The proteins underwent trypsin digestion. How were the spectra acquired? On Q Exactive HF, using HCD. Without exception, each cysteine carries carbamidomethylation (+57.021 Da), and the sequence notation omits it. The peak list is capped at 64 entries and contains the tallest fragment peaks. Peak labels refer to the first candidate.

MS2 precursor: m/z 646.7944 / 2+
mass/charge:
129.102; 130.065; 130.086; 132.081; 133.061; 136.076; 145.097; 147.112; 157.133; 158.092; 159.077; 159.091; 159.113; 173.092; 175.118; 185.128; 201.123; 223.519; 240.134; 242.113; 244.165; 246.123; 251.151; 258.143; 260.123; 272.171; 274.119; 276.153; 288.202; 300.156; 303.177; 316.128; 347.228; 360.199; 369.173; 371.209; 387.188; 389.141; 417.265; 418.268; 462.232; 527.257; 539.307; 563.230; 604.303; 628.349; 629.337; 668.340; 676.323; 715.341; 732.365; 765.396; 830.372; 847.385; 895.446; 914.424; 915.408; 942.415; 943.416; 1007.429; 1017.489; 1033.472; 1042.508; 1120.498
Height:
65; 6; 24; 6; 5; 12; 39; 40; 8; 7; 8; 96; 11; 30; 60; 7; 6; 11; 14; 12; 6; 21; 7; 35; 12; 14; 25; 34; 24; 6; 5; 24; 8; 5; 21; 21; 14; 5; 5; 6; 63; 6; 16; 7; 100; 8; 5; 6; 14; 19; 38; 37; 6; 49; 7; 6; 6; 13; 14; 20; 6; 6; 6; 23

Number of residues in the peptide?
12 residues.

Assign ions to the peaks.
mz,ion
145.097,a2
158.092,y1-NH3
159.091,Imm-W
173.092,b2
175.118,y1
242.113,b3-H2O
260.123,b3
604.303,y6
715.341,y7-NH3
732.365,y7
847.385,y8
1033.472,y9
1120.498,y10

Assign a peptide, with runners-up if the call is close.
TASWDQPSTSGR
How sure: very high, 99%

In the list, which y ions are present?
y1, y6, y7, y8, y9 and y10.

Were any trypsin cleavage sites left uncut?
It has none.

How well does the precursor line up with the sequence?
The calculated m/z comes out at 646.7969, for an error of -3.9 ppm.